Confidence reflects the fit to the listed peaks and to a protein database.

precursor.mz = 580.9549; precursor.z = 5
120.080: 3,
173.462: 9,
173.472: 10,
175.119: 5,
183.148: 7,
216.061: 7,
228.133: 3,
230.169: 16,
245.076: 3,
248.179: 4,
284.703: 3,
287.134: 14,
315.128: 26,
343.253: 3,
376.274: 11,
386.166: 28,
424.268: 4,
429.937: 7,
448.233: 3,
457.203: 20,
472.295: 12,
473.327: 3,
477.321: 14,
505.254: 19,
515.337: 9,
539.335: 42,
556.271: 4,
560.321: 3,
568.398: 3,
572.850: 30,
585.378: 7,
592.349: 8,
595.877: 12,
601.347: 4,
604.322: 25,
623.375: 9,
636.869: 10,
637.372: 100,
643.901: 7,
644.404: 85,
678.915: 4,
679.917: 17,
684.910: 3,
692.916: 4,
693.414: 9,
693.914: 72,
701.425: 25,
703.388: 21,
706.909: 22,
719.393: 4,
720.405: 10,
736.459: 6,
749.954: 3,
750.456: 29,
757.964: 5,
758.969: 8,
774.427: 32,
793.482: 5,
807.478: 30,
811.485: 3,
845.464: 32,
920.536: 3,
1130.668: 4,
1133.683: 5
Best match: (tmt)-LEISK(tmt)DELLNPIK(tmt)QDTK(tmt) [very strong, 99%]
Mods: a TMT 6/10/11-plex tag on the N-terminus, a TMT 6/10/11-plex tag on K5, a TMT 6/10/11-plex tag on K13 and a TMT 6/10/11-plex tag on K17
Chemical formula: C119[13C]16H230N26[15N]4O38
Calculated mass: 2899.7405 Da
Explained intensity: 58%
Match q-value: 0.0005
Protein match: Inorganic pyrophosphatase (CTHT_0054290, G0SBP3)
Residues: 156-172
Taxon: Chaetomium thermophilum
Annotation: y1 = 376.274 | y2 = 477.321 | y3 = 592.349 | y4 = 720.405 | y5(2+) = 539.335 | y6(2+) = 595.877 | y7(2+) = 644.404 | y7(3+) = 429.937 | y8(2+) = 701.425 | y9(2+) = 757.964 | b1 = 343.253 | b2 = 472.295 | b3 = 585.378 | b5(2+) = 515.337 | b6(2+) = 572.850 | b7(2+) = 637.372 | b8(2+) = 693.914 | b9(2+) = 750.456 | b10(2+) = 807.478 | y8-17(2+) = 692.916 | b8-18(2+) = 684.910 | int(LN) = 228.133 | int(DE) = 245.076 | int(SK(tmt)D) = 560.321 | int(PIK(tmt)) = 568.398 | int(K(tmt)QD) = 601.347 | int(PIK(tmt)QD) = 811.485 | tag ion = 230.169

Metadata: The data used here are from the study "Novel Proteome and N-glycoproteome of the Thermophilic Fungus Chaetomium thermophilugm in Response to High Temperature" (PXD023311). In terms of species, the sample is from Thermochaetoides thermophila. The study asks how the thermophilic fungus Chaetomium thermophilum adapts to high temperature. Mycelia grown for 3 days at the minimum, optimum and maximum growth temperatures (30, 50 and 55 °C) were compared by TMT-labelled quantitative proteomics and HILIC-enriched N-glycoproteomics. Protein cleavage by trypsin. Fragment spectra were generated by HCD and measured on Q Exactive Plus.